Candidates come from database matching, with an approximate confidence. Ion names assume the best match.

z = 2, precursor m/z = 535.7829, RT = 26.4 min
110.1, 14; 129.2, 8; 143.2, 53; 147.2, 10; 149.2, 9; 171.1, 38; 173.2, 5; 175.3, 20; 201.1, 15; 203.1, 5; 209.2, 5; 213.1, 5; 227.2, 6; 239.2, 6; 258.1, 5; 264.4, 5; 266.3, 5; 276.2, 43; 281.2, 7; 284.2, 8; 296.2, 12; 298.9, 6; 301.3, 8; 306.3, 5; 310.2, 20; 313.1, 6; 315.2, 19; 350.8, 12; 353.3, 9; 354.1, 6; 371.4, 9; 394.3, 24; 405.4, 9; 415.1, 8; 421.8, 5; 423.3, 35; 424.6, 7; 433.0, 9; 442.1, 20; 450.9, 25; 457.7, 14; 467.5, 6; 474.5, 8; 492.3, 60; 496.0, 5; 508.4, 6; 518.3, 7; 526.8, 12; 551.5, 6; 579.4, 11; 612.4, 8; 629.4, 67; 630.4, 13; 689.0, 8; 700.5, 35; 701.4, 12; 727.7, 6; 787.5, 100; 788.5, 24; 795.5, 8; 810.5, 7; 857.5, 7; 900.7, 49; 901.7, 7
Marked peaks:
y1	175.3
y2	276.2
y3	405.4
y4	492.3
y5	629.4
y5^2	315.2
y6	700.5
y6^2	350.8
y7	787.5
y7^2	394.3
y8	900.7
y8^2	450.9
b2	171.1
b3	284.2
b4	371.4
b6	579.4
b8	795.5
y5-NH3	612.4
b3-H2O	266.3
b4-H2O	353.3
a2	143.2
a6	551.5
parent-H2O^2	526.8
Imm-H	110.1
y5 isotope	630.4
y6 isotope	701.4
y7 isotope	788.5
y8 isotope	901.7
Proposed peptides:
1) GLLSAHSETR (99%)
Elemental formula: C44H75N15O16
Mass error: -0.3 ppm
Backbone bonds with an ion: 8 of 9
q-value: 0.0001

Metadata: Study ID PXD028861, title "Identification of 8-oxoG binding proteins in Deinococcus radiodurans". The sample under study is from Deinococcus radiodurans R1 = ATCC 13939 = DSM 20539. The study searches for proteins in Deinococcus radiodurans that preferentially bind RNA carrying the oxidative lesion 8-oxoG. Whole-cell lysates were pulled down with biotinylated RNA oligonucleotides carrying 8-oxoG or unmodified guanine, and the bound proteins were identified by LC-MS/MS and compared between the two baits. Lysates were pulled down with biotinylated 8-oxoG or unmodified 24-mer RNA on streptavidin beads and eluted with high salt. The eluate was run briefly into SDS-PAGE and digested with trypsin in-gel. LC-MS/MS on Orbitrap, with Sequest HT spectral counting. Recorded for this sample: strain: R1 (ATCC 13939); material: whole-cell lysate; genotype: wild type; treatment: 8-oxoG-modified RNA bait; medium: TGY; time: harvested at OD600 0.8; extract: RNA affinity pull-down eluate. Enzyme: trypsin. The fragmentation method was HCD. Fragment m/z values are accurate only to about 0.5.